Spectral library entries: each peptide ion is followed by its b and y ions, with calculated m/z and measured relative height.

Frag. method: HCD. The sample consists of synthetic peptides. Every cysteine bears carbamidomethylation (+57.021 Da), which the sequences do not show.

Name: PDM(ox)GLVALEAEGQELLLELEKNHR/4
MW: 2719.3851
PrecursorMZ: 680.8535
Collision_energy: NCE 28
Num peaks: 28
175.12 9 y1
312.18 5 y2
360.12 9 b3
426.22 5 y3
519.79 7 y8^2
530.23 17 b5
576.33 12 y9^2
593.65 5 y15^3
629.30 38 b6
632.87 12 y10^2
697.39 21 y11^2
698.04 5 y18^3
700.33 81 b7
761.42 8 y12^2
789.93 100 y13^2
796.44 12 y6
813.42 37 b8
854.45 61 y14^2
889.97 76 y15^2
925.48 9 y7
942.46 30 b9
954.49 45 y16^2
1011.04 10 y17^2
1013.50 8 b10
1038.57 9 y8
1046.56 6 y18^2
1151.65 4 y9
1199.56 6 b12

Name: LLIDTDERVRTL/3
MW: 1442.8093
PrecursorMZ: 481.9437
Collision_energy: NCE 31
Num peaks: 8
132.10 2 y1
227.18 10 b2
322.71 2 y5^2
387.24 15 y6^2
495.27 17 y8^2
552.79 28 y9^2
609.33 100 y10^2
665.87 28 y11^2

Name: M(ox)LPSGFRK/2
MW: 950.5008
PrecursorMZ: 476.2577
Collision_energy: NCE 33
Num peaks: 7
147.11 3 y1
261.13 7 b2
346.20 16 y6^2
507.30 4 y4
594.34 14 y5
691.39 100 y6
804.47 3 y7

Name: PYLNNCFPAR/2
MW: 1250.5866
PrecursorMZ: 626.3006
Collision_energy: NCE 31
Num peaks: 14
175.12 14 y1
246.16 4 y2
261.12 70 b2
343.21 29 y3
374.21 12 b3
488.25 9 b4
490.28 16 y4
577.77 5 y9^2
602.29 2 b5
650.31 20 y5
764.35 28 y6
878.39 79 y7
991.48 100 y8
1154.54 40 y9

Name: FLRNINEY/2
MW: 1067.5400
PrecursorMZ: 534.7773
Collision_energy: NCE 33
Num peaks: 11
182.08 60 y1
261.16 6 b2
379.72 8 b6^2
417.26 17 b3
444.24 6 b7^2
531.30 44 b4
644.39 41 b5
758.43 100 b6
808.39 21 y6
887.47 58 b7
921.48 7 y7